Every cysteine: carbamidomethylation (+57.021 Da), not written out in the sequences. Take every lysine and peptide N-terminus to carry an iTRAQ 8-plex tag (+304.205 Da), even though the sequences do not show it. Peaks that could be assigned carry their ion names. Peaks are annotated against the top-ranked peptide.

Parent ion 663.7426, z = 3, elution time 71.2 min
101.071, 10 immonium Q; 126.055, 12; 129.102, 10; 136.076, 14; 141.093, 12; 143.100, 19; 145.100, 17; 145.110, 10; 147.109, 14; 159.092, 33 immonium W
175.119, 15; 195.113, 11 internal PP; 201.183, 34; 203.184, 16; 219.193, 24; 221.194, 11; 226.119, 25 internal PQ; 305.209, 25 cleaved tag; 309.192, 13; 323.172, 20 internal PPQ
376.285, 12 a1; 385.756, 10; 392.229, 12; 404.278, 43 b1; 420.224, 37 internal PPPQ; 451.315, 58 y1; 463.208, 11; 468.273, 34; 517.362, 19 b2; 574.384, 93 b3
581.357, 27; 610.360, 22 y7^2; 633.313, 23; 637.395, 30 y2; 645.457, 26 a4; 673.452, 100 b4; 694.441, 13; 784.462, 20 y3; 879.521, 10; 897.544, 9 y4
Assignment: VLGVPPPQIFWK, 99%
Mods: only the fixed ones; Calculated mass: 1988.2073 Da; Mass error: -0.6 ppm; Share of listed intensity explained: 62%; Cleavages seen: 9 of 11; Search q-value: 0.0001; Source protein: Palladin (PALLD, Q8WX93); Residues: 1257-1268

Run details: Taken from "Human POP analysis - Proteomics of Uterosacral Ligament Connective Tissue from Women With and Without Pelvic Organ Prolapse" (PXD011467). Origin (species): Homo sapiens. Conditions of this sample: material: uterosacral ligament connective tissue. Enzyme used for proteolysis: trypsin. Instrument = Q Exactive.